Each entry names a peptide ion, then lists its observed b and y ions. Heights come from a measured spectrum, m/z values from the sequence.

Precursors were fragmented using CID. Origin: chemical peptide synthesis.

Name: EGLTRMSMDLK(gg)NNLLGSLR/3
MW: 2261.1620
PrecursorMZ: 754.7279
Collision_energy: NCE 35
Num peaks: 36
288.203 50 y2
344.676 20 b6^2
375.235 110 y3
401.203 90 b4
432.257 769 y4
511.226 120 b9^2
545.341 999 y5
557.304 100 b5
564.828 350 y9^2
567.768 90 b10^2
621.370 609 y10^2
658.425 420 y6
688.345 110 b6
688.837 360 b11^2
744.404 180 y12^2
745.858 150 b12^2
772.468 330 y7
775.377 110 b7
787.920 60 y13^2
802.880 120 b13^2
853.440 90 y14^2
859.422 100 b14^2
886.510 709 y8
906.417 190 b8
915.964 200 b15^2
931.490 50 y15^2
944.474 90 b16^2
982.014 70 y16^2
987.990 70 b17^2
1021.444 360 b9
1038.556 20 y17^2
1044.532 80 b18^2
1128.648 90 y9
1134.528 320 b10
1241.732 20 y10
1376.666 20 b11

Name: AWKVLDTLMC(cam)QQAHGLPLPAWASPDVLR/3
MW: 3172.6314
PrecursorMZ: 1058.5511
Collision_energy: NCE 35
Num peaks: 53
357.203 20 b6^2
386.219 30 b3
387.271 61 y3
472.253 10 y8^2
485.287 182 b4
529.789 20 b9^2
556.298 71 y10^2
598.371 131 b5
599.351 131 y5
661.367 71 y12^2
686.383 141 y6
713.398 232 b6
717.909 10 y13^2
757.420 161 y7
773.381 20 b13^2
814.446 71 b7
841.911 40 b14^2
850.468 30 y16^2
870.421 91 b15^2
914.497 121 y17^2
927.530 999 b8
943.500 151 y8
975.490 81 b17^2
978.526 50 y18^2
1014.537 131 y9
1032.032 706 b18^2
1080.558 20 b19^2
1111.589 706 y10
1116.077 71 b20^2
1124.062 474 y20^2
1180.604 222 y21^2
1209.116 111 b21^2
1218.601 71 b10
1224.674 71 y11
1231.128 888 y22^2
1244.635 71 b22^2
1288.641 626 y23^2
1321.726 999 y12
1336.677 141 b24^2
1345.183 797 y24^2
1346.660 827 b11
1394.717 646 y25^2
1434.810 40 y13
1443.725 30 b26^2
1458.765 101 y26^2
1474.718 20 b12
1491.832 131 y14
1545.755 30 b13
1551.804 10 y27^2
1628.891 50 y15
1682.814 20 b14
1699.928 10 y16
1852.920 40 b16

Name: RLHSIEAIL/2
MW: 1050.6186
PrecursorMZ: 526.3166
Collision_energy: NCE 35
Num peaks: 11
245.186 30 y2
368.709 50 b6^2
404.227 999 b7^2
407.251 20 b3
445.266 20 y4
460.769 769 b8^2
494.283 10 b4
607.367 40 b5
736.410 40 b6
807.447 260 b7
920.531 30 b8